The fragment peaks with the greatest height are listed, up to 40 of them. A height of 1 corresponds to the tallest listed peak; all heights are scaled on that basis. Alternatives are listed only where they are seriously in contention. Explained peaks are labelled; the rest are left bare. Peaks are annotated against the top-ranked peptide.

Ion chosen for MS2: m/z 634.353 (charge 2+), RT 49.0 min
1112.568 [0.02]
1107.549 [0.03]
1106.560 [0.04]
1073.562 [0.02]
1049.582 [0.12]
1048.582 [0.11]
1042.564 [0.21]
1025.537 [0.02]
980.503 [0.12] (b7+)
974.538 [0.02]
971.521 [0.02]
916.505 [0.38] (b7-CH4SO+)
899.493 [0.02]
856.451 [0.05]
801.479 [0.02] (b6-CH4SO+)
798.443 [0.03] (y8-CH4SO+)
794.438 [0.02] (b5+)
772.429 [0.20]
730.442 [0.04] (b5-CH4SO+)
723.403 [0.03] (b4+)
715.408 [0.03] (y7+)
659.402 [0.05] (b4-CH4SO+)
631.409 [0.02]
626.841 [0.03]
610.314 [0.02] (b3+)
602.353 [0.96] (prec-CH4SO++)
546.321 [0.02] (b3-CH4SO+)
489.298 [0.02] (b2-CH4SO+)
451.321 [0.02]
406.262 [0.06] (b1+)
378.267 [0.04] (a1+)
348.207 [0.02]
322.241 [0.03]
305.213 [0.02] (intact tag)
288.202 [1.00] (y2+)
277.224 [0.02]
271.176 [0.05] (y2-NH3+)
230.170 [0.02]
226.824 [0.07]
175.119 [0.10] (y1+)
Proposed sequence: [+304.2071]-TM[+15.9949]GIAADIR
Conf.: 99%
Could also be: n/a
PTMs: a TMTpro tag on the N-terminus and oxidation on M2 | Elemental formula: C47[13C]7H95N13[15N]2O17S | Measured neutral mass: 1266.691 Da | Residues whose order the peaks leave open: A6-D7

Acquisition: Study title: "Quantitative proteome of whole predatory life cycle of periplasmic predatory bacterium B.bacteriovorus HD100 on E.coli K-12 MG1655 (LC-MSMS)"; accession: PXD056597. This sample is of Bdellovibrio bacteriovorus HD100 origin. Sample conditions: strain: HD100 and K-12 MG1655; material: cell pellet; genotype: wild type; medium: Ca/HEPES buffer. Digestion protease: trypsin. Acquired on Orbitrap Fusion Lumos.